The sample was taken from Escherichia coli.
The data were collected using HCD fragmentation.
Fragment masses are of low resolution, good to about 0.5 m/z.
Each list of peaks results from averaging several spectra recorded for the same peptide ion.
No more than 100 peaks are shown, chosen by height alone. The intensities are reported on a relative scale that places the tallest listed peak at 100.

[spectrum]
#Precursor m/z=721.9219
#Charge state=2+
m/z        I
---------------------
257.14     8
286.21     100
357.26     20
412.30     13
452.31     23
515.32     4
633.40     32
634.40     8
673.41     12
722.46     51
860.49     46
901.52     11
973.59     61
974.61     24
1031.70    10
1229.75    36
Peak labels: 633.40 [y5]; 860.49 [y7 +NL]; 973.59 [y8 +I]; 286.21 [b3 +TIA]; 257.14 [y2-H2O]; 452.31 [b5-H2O]; 634.40 [y5 isotope]; 974.61 [y8 isotope]
Leading candidate: TIAIAINLFNPQK
P(correct): 90%
PTMs: none
Calculated monoisotopic mass: 1441.8293 Da
Explained intensity: 66%
Bond coverage: 4 of 12
Protein match: DNA-binding transcriptional dual regulator NagC (nagC, P0AF20)
Location: 325-337